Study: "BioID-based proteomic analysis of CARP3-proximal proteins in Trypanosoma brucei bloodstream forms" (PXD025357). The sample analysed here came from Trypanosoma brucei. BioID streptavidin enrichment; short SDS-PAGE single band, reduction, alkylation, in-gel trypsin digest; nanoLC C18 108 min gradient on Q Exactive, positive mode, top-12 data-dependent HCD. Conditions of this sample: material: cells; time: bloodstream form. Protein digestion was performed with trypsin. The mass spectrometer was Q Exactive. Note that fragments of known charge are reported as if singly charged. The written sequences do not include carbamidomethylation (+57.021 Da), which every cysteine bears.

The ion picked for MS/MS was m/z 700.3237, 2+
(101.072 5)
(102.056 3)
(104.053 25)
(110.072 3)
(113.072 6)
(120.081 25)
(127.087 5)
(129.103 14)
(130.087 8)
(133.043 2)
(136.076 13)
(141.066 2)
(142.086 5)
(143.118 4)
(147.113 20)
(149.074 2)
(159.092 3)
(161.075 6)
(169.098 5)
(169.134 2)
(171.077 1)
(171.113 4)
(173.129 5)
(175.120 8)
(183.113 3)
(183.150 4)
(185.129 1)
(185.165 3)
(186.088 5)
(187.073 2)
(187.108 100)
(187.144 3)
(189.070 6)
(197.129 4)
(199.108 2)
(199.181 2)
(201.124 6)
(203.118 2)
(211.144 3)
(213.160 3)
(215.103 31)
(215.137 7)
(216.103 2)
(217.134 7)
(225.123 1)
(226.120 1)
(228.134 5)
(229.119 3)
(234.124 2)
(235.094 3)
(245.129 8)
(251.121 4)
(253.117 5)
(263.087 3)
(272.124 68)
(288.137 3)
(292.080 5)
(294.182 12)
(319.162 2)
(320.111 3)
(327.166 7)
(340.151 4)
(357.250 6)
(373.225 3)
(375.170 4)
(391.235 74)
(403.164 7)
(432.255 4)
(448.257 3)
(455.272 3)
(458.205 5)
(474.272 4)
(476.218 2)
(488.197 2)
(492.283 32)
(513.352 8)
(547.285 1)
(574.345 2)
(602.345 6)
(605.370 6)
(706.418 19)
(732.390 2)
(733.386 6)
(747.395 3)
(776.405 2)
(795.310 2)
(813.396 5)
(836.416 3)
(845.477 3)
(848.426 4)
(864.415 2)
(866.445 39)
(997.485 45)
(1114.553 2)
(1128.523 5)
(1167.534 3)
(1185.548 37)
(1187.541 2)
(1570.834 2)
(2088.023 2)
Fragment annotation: 147.11 is y(1), 294.18 is y(2), 391.24 is y(3), 492.28 is y(4), 605.37 is y(5), 706.42 is y(6), 866.45 is y(7), 997.49 is y(8), 1128.52 is y(9), 1185.55 is y(10), 215.10 is b(2), 272.12 is b(3), 403.16 is b(4), 129.10 is y(1)-H2O, 130.09 is y(1)-NH3, 373.23 is y(3)-H2O, 474.27 is y(4)-H2O, 1167.53 is y(10)-H2O, 187.11 is a(2), 375.17 is a(4), 161.08 is GM-CO internal, 171.11 is TP-CO internal, 187.14 is TL-CO internal, 189.07 is GM internal, 197.13 is TL-H2O internal, 199.11 is TP internal, 215.14 is TL internal, 217.13 is PF-CO internal, 235.09 is MM-CO internal, 245.13 is PF internal, 263.09 is MM internal, 288.14 is VGM internal, 292.08 is MC internal, 320.11 is GMM internal, 476.22 is CTLT internal, 104.05 is M immonium, 120.08 is F immonium, 133.04 is C(cam) immonium
Likeliest peptide: DVGMMCTLTPFK
Match confidence: firm
Lower-ranked matches: none found
Monoisotopic mass: 1398.6346 Da; Precursor mass error: -1.2 ppm; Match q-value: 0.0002; Neutral mass: 1398.633 Da